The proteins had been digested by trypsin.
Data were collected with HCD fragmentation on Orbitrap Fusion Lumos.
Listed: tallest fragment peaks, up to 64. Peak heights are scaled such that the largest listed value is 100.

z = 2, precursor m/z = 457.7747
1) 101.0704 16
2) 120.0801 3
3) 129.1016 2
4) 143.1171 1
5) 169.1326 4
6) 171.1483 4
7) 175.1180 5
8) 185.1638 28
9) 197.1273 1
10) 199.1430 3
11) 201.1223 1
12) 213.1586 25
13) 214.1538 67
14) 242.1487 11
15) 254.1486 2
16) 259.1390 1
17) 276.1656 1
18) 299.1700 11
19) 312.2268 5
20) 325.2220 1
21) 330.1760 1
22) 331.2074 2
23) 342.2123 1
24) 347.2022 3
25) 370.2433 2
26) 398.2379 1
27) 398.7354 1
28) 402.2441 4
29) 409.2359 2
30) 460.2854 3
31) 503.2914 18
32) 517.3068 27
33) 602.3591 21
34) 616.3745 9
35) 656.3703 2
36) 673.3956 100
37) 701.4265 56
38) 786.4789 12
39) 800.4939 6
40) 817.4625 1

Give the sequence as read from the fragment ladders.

At charge 2+, a precursor m/z of 457.7747 gives a neutral mass of 913.535 Da.

For the y series, read from the C-terminus and start from water plus a proton (19.018):
y1 175.1180: +156.1002 = R
y2 276.1656: +101.0476 = T
y3 347.2022: +71.0366 = A
y4 460.2854: +113.0832 = L/I
y5 517.3068: +57.0214 = G
y6 616.3745: +99.0677 = V
y7 673.3956: +57.0211 = G
y8 786.4789: +113.0833 = L/I
The whole peptide (MH+) lies 128.06 above the last y ion, matching A with the terminal +57.02

The b ladder begins at 1.007 (a proton) and is read from the N-terminus:
b2 242.1487: +241.1414 = a mass that would fit L/I + Q
b3 299.1700: +57.0213 = G
b4 398.2379: +99.0679 = V

The match is [+57.0215]-ALGVGLATR (calculated mass 913.535 Da). Note that the steps do not separate L from I.

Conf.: high
Identified fragments: 175.1180 [y1]; 276.1656 [y2]; 347.2022 [y3]; 460.2854 [y4]; 517.3068 [y5]; 616.3745 [y6]; 673.3956 [y7]; 786.4789 [y8]; 242.1487 [b2]; 299.1700 [b3]; 398.2379 [b4]; 259.1390 [y2-NH3]; 330.1760 [y3-NH3]; 656.3703 [y7-NH3]; 101.0704 [a1]; 214.1538 [a2]; 370.2433 [a4]